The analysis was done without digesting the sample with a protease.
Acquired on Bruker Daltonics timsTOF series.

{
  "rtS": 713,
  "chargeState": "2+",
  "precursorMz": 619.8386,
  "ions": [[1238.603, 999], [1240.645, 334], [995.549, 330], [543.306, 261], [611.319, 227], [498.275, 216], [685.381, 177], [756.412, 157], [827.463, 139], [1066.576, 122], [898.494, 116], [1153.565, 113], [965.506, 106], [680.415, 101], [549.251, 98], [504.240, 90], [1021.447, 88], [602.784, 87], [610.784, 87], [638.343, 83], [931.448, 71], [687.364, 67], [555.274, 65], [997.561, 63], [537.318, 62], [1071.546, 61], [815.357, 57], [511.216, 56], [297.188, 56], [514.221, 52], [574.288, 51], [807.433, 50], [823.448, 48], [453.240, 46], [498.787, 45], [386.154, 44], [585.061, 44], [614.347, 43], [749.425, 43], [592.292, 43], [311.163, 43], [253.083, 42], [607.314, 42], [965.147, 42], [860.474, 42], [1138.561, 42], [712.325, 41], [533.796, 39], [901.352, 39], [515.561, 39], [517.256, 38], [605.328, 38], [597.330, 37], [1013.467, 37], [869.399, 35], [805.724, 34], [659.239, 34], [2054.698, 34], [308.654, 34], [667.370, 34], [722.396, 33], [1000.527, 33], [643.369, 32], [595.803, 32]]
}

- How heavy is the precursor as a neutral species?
  It comes to 1237.663 Da, via (m/z − 1.00728) × 2.

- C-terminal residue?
  The residue is glutamate (E).

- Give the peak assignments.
  int PAK at 297.188, int PAAAAA at 453.240, y11++ at 498.275, y12++ at 533.796, b13-H2O++ at 537.318, y5 at 543.306, y6-NH3 at 597.330, b8-H2O at 607.314, p-NH3++ at 611.319, y6 at 614.347, y7-H2O at 667.370, y7 at 685.381, y8 at 756.412, y9 at 827.463, y10 at 898.494, y11 at 995.549, y12 at 1066.576

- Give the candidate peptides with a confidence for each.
  1. TAAPAAAAAPAKVE, firm

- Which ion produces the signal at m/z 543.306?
  m/z 543.306: y5, the last 5 residues (PAKVE), charge 1+.